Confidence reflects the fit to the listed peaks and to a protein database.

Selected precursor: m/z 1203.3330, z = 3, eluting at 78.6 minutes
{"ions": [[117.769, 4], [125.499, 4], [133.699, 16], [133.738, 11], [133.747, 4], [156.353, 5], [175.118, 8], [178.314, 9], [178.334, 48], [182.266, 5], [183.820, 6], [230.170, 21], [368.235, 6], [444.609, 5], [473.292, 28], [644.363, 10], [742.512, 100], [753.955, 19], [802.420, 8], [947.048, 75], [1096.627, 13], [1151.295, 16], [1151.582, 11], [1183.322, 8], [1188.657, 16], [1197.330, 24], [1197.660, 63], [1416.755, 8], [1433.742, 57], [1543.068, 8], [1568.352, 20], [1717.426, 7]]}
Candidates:
#1 K[TMT6plex]DGNASGTTLLEALDC[Carbamidomethyl]ILPPTRPTDK[TMT6plex]PLR [0.65]
#2 [TMT6plex]-KDGNASGTTLLEALDC[Carbamidomethyl]ILPPTRPTDK[TMT6plex]PLR [0.20]
These differ only in where the modification sits.
Assigned peaks, assuming the first: 175.118 y1, 742.512 y4, 753.955 y11++, 947.048 y14++, 1096.627 y17++, 1568.352 y27++, 473.292 b2, 644.363 b4, 802.420 b6, 1416.755 b12, 1433.742 b25++, 1717.426 b28++, 368.235 y3-NH3, 1197.330 precursor-H2O+++, 1197.660 precursor-NH3+++, 230.170 intact tag

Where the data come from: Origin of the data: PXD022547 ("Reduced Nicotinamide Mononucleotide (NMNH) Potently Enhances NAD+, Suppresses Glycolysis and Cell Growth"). Sample: Homo sapiens. Recorded for this sample: material: cultured cells. Cleavage enzyme: trypsin. Acquisition: HCD on Orbitrap Fusion Lumos.